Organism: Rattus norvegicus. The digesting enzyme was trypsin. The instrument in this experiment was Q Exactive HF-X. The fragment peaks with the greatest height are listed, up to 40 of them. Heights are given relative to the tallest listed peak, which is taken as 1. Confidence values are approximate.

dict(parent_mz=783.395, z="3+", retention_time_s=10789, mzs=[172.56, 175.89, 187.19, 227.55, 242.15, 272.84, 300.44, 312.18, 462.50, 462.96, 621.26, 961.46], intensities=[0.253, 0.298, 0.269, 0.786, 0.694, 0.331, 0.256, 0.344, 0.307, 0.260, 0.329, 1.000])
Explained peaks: [(312.18, "y2 +HR"), (961.46, "y8"), (242.15, "b2 +LQ")]
Putative IDs:
1. LQQVEDLLTM[+15.9949]VTPGNSFFHR - 0.55